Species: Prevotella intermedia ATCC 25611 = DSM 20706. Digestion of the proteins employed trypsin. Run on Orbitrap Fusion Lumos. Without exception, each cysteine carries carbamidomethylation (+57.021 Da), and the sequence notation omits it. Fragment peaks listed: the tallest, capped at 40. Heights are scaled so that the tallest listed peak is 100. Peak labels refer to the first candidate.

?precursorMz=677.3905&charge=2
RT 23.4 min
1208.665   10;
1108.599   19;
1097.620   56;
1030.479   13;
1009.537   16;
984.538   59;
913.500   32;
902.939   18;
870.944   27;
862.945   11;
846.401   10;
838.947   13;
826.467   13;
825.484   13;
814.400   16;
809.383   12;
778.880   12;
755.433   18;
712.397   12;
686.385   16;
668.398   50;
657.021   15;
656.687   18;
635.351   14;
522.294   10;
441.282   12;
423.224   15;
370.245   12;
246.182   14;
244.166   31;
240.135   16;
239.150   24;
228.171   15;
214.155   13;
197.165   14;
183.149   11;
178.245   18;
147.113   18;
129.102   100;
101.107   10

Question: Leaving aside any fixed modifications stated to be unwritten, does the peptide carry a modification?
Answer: No reportable modification.

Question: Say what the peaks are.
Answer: 147.113 y1, 246.182 y2, 668.398 y6, 755.433 y7, 826.467 y8, 913.500 y9, 984.538 y10, 1097.620 y11, 370.245 b3, 441.282 b4, 686.385 b7, 1009.537 b10, 1108.599 b11, 129.102 y1-H2O, 228.171 y2-H2O, 1208.665 y12-NH3, 239.150 b2-H2O, 240.135 b2-NH3, 101.107 a1, 423.224 PPEV internal, 522.294 PPEVV internal

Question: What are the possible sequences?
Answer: KQIASASPPEVVK (99%)

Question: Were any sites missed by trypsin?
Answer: 1, namely after K1.